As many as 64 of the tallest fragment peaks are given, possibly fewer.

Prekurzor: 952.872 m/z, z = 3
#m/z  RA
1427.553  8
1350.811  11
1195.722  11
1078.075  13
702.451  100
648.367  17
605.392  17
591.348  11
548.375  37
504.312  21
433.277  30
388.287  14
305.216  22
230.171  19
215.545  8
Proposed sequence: [+304.2071]-QASGPSSSGAATTVSEK[+304.2071]PGPK[+304.2071] (high)
Formula: C104[13C]21H209N27[15N]6O41
Calculated mass: 2855.5810 Da
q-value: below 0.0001
Measured neutral mass: 2855.594 Da
Residues whose order the peaks leave open: P5-V14, S15-K17, P20-K21
Assignments: y2 +PK[+304.2071] at 548.38 | y3 +G at 605.39 | y4 +P at 702.45 | y7 +SEK[+304.2071] at 1350.81 | b1 +[+304.2071]-Q at 433.28 | b2 +A at 504.31 | b3 +S at 591.35 | b4 +G at 648.37 | b17++ at 1078.08 | whole tag at 305.22

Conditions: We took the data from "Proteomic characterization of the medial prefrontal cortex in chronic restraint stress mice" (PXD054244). The origin of the sample is Mus musculus. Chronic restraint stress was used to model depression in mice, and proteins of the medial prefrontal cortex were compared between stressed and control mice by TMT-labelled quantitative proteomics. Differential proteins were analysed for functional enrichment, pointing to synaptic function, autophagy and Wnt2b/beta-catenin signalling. Sample conditions: material: medial prefrontal cortex. For digestion, trypsin was used. Tandem mass spectra were obtained on Orbitrap Fusion Lumos.